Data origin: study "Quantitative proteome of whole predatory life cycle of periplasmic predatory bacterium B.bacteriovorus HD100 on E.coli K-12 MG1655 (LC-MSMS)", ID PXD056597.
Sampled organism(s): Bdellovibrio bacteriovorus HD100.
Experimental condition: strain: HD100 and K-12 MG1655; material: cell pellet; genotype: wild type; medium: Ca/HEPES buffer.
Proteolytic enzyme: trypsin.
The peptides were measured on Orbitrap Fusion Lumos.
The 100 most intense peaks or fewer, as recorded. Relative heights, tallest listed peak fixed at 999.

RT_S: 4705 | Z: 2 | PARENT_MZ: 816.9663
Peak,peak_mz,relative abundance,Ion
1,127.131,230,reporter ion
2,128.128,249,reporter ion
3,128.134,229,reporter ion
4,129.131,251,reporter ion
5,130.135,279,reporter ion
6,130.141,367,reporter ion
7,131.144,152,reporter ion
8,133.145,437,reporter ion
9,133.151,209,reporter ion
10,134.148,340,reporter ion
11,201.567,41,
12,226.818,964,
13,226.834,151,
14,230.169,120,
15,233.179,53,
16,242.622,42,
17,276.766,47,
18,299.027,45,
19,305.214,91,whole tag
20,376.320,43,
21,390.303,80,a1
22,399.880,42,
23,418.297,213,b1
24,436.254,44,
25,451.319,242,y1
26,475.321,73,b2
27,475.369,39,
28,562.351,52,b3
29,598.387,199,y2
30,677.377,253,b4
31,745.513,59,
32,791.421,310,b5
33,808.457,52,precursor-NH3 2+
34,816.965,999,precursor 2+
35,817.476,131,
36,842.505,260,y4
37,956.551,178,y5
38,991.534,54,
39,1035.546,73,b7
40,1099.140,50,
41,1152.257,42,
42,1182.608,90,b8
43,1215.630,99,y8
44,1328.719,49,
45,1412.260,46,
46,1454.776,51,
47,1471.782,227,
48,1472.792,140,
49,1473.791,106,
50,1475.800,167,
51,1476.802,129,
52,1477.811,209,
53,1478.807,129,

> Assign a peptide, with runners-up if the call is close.
- (tmtpro)-LGSDNPFFK(tmtpro), probability 99%

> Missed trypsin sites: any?
No.

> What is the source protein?
Uncharacterized protein (Bd2846, Q6MJD3), residues 202 to 210.

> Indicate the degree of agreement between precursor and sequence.
A theoretical m/z of 816.9657 puts the error at +0.7 ppm.